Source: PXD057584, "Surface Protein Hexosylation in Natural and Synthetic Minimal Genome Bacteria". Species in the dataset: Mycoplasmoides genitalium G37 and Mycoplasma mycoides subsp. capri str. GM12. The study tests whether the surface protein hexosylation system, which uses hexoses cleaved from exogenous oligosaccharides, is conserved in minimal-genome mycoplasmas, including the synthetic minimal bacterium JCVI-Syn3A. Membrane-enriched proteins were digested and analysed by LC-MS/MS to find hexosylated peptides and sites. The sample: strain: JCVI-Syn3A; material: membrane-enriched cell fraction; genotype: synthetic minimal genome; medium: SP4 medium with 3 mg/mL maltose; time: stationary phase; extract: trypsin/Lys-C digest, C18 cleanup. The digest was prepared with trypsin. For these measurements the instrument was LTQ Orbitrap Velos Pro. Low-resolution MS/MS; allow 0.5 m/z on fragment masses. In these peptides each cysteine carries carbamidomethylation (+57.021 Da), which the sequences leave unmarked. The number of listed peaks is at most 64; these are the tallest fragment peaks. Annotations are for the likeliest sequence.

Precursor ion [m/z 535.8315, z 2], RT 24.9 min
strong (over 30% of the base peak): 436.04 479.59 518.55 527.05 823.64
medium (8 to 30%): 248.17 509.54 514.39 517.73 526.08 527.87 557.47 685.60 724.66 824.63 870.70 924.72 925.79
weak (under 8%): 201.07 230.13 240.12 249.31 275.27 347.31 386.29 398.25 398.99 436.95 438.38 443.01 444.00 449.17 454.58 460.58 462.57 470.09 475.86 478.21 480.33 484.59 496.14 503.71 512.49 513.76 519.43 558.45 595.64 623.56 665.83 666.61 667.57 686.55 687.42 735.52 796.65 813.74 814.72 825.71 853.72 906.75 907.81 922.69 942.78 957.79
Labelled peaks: y2 (248.17), y3 (347.31), y5 (557.47), y6 (685.60), y8 (870.70), y8²⁺ (436.04), y9²⁺ (479.59), b4 (386.29), b5 (514.39), b7 (724.66), b8 (823.64), b9 (924.72), y7-NH3 (796.65), y8-NH3 (853.72), precursor-H2O²⁺ (527.05), y5 M+1 (558.45), y6 M+1 (686.55), b8 M+1 (824.63), b9 M+1 (925.79)
Sequences that fit:
- LSGQKPIVTK | 99%
Calculated mass: 1069.6495 Da
Precursor error: -1.0 ppm
Explained intensity: 67%
Bond coverage: 7 of 9
Protein: Large ribosomal subunit protein uL5 (rplE, Q6MSN8)
Measured neutral mass: 1069.648 Da
Residues the ladder does not order: G3-Q4, P6-I7